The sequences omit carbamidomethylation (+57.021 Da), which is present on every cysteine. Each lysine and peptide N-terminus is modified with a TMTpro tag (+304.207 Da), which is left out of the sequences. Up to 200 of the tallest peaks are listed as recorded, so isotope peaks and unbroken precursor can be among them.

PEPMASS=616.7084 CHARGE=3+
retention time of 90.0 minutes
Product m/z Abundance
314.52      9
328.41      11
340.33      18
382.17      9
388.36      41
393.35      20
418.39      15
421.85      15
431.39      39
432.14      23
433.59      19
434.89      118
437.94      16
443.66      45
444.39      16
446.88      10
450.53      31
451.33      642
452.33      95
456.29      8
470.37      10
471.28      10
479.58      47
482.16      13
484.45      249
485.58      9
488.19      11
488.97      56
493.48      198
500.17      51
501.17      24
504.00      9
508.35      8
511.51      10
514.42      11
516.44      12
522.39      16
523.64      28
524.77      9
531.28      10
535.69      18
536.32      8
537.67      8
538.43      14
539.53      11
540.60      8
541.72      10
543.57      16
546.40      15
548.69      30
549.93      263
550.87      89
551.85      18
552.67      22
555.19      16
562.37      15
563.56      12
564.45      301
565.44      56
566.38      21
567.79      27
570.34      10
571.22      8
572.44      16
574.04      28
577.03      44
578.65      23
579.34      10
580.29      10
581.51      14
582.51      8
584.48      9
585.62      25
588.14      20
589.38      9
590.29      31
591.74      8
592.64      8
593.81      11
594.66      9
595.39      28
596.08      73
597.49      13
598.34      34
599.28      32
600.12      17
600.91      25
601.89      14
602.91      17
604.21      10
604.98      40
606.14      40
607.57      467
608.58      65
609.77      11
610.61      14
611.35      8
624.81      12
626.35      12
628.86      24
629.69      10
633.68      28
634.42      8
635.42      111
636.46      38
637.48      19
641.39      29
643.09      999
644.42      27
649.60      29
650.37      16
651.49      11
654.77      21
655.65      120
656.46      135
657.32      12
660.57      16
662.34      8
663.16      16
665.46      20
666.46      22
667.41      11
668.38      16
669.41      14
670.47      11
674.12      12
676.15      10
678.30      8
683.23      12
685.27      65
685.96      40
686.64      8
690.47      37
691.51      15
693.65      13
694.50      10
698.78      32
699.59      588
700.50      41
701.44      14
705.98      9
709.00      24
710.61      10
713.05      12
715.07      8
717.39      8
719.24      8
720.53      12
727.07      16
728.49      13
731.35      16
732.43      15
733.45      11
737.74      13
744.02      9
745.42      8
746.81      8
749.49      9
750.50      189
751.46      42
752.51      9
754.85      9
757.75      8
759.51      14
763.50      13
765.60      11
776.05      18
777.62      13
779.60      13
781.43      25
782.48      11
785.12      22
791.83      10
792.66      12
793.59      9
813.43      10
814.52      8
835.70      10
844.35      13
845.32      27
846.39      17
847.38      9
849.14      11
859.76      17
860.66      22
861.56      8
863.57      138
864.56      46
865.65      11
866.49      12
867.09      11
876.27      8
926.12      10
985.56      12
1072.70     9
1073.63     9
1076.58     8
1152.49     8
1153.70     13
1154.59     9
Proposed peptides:
1. THIETVIN[Deamidated]ALK: 99%
Calculated mass: 1847.1013 Da
Explained intensity: 59%
Protein's organism: Rattus norvegicus
Observed mass: 1847.103 Da
Interpreted peaks: 434.89 (b5-H2O(2+)), 451.33 (y1), 452.33 (y1 iso1), 484.45 (b6-H2O(2+)), 493.48 (b6(2+)), 549.93 (b7(2+)), 564.45 (y2), 565.44 (y2 iso1), 607.57 (b8(2+)), 635.42 (y3), 636.46 (y3 iso1), 643.09 (b9(2+)), 656.46 (b3), 657.32 (b3 iso1), 699.59 (b10(2+)), 750.50 (y4), 751.46 (y4 iso1), 863.57 (y5), 864.56 (y5 iso1)

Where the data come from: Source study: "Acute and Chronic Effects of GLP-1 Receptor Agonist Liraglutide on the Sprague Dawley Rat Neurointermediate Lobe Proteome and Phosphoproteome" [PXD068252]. Source organism: Rattus norvegicus. Study of how the GLP-1 receptor agonist liraglutide changes the proteome and phosphoproteome of the rat neurointermediate lobe of the pituitary. Male and female rats received liraglutide or saline vehicle, either once (4 h) or daily for 14 days. Samples were TMT-labelled, pooled and fractionated. The sample: material: neurointermediate lobe of pituitary; strain: Sprague Dawley; fraction: 12. Proteins were subjected to digestion with trypsin. Acquisition: CID on Orbitrap Fusion Lumos. MS2 resolution: low (0.5 m/z tolerance).